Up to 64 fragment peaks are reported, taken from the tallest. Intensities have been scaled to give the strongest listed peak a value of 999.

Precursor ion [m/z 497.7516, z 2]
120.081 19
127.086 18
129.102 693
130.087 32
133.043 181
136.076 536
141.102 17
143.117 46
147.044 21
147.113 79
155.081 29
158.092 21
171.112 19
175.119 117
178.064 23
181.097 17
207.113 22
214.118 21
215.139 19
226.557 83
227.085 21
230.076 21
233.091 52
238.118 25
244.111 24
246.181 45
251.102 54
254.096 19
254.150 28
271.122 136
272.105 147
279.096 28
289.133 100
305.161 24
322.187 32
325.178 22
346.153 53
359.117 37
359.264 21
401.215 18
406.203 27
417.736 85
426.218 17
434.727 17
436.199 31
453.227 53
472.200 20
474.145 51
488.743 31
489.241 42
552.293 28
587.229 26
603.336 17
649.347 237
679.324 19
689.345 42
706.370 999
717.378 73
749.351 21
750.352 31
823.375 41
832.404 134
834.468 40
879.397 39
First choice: C[Carbamidomethyl]KGPVMFR (confident, 99%)
PTMs: carbamidomethylation on C1
Chemical formula: C43H71N13O10S2
Calculated mass: 993.4888 Da
Share of listed intensity explained: 50%
Backbone bonds with an ion: 7 of 7
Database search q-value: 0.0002
Protein's organism: Fervidobacterium pennivorans
Observed mass: 993.489 Da
Residues whose order the peaks leave open: none
Peaks accounted for: 120.081 = Imm-F, 127.086 = int. GP-CO, 133.043 = a1, 155.081 = int. GP, 158.092 = y1-NH3, 175.119 = y1, 254.150 = int. GPV, 271.122 = b2-H2O, 272.105 = b2-NH3, 289.133 = b2, 305.161 = y2-NH3, 322.187 = y2, 325.178 = y5^2+, 346.153 = b3, 417.736 = y7^2+, 436.199 = y3-NH3, 453.227 = y3, 488.743 = precursor-H2O^2+, 489.241 = precursor-NH3^2+, 552.293 = y4, 649.347 = y5, 689.345 = y6-NH3, 706.370 = y6, 834.468 = y7
Looks chimeric with: YDNDEIVK/2 at m/z 498.24, with 147.113 = y1, 246.181 = y2, 279.096 = b2, 359.264 = y3, 603.336 = y5, 717.378 = y6, 832.404 = y7

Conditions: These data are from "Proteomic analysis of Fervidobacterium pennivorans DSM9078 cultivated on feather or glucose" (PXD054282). Species sampled: Fervidobacterium pennivorans DSM 9078. Sample details: strain: DSM 9078; genome: CP003260. Peptides were produced with trypsin as the protease. Instrument: Orbitrap Exploris 480.